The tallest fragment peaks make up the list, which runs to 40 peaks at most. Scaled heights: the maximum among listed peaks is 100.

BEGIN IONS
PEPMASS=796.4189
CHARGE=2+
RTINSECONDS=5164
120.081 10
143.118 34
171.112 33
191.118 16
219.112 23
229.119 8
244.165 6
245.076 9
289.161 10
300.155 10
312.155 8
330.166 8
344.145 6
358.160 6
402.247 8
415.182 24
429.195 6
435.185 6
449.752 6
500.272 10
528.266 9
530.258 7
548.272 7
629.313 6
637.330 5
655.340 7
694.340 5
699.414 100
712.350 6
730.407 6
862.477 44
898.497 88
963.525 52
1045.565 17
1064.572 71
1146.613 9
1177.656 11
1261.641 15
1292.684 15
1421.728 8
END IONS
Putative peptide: AVEDLTTYPSILGGR (99%)
Molecular formula: C70H114N18O24
Calculated monoisotopic mass: 1590.8253 Da
Matched intensity: 67%
Marked peaks: y_3 289.161 | y_4 402.247 | y_7 699.414 | y_8 862.477 | y_9 963.525 | y_10 1064.572 | y_11 1177.656 | y_12 1292.684 | y_13 1421.728 | b_2 171.112 | b_3 300.155 | b_4 415.182 | b_5 528.266 | b_6 629.313 | b_7-H2O 712.350 | a_2 143.118 | a_5 500.272 | internal VE 229.119 | internal ED 245.076 | internal DLT-H2O 312.155 | internal DLT 330.166 | internal VED 344.145 | internal EDL 358.160

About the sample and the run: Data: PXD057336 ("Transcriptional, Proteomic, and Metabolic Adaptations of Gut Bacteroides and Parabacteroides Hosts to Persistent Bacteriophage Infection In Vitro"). Digestion was done with trypsin. Which instrument and fragmentation? Orbitrap Exploris 480 and HCD.